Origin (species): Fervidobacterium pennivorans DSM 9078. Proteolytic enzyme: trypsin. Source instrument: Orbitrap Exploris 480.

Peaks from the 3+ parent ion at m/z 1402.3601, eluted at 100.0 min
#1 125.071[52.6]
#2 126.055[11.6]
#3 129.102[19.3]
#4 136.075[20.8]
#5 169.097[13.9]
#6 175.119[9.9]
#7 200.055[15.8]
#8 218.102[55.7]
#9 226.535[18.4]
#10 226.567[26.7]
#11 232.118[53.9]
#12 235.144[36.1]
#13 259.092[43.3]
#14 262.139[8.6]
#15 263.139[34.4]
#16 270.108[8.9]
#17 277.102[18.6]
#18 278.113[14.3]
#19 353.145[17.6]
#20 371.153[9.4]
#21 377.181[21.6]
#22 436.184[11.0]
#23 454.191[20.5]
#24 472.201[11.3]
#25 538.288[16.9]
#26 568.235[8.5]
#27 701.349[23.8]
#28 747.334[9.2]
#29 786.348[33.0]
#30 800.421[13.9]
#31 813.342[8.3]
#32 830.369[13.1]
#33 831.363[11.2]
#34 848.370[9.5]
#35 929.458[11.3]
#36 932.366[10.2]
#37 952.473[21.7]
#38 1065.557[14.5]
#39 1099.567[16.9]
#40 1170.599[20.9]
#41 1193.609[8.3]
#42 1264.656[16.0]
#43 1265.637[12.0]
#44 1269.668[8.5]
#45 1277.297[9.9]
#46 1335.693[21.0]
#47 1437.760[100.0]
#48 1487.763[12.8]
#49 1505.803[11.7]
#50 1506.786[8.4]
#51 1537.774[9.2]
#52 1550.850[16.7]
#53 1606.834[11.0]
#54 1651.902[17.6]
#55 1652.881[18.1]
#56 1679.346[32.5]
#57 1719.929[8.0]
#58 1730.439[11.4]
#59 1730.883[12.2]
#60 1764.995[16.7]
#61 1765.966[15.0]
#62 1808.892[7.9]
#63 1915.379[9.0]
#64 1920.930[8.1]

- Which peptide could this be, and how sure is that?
  VYNPDGTTPWTTAMEDFADSLKLTLPAVAGLEVYYLDK
Chance of being right: 0.99

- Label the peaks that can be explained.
  262.139 (y2); 538.288 (y4); 701.349 (y5); 800.421 (y6); 929.458 (y7); 1099.567 (y9); 1170.599 (y10); 1269.668 (y11); 1437.760 (y13); 1550.850 (y14); 1651.902 (y15); 1764.995 (y16); 1335.693 (y24²⁺); 1537.774 (y28²⁺); 1679.346 (y30²⁺); 1808.892 (y33²⁺); 263.139 (b2); 377.181 (b3); 747.334 (b7); 848.370 (b8); 129.102 (y1-H2O); 830.369 (b8-H2O); 831.363 (b8-NH3); 235.144 (a2); 169.097 (PA internal); 270.108 (PDG internal); 278.113 (YN internal); 371.153 (PDGT internal); 472.201 (PDGTT internal); 136.075 (imm Y)